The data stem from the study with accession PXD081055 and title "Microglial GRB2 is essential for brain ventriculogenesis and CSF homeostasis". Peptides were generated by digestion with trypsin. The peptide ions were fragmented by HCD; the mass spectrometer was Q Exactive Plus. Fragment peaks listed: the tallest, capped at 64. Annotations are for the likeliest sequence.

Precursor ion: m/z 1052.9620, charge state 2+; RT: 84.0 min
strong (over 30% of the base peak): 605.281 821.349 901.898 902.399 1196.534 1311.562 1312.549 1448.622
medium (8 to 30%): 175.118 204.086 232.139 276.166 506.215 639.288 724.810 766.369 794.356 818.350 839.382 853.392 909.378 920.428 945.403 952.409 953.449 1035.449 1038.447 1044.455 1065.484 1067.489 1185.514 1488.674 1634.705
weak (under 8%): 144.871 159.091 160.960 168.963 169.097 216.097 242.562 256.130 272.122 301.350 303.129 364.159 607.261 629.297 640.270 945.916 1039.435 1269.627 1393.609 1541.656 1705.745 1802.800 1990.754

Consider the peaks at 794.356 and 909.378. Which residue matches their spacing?
The residue mass of aspartate (D) is 115.027, which matches the gap of 115.022.

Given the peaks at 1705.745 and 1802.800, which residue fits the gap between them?
The distance between the peaks is 97.055, which fits the residue mass of proline (P), 97.053.

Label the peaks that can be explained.
175.118  y1
232.139  y2
506.215  y4
605.281  y5
821.349  y7
920.428  y8
1067.489  y9
1196.534  y10
1311.562  y11
1448.622  y12
724.810  y12^2
1634.705  y13
1705.745  y14
1802.800  y15
901.898  y15^2
945.403  y16^2
216.097  b2
303.129  b3
794.356  b7
909.378  b8
1038.447  b9
1185.514  b10
902.399  y8-H2O
639.288  b6-H2O
640.270  b6-NH3
1044.455  p-NH3^2
169.097  internal PA
256.130  internal SPA
607.261  internal PAWHD
159.091  imm. W

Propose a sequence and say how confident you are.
{"TNSPAWHDEFVTDVC(+57.02)NGR": "99%"}

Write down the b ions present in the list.
b2, b3, b7, b8, b9 and b10.

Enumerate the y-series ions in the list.
y1, y2, y4, y5, y7, y8, y9, y10, y11, y12, y13, y14, y15 and y16.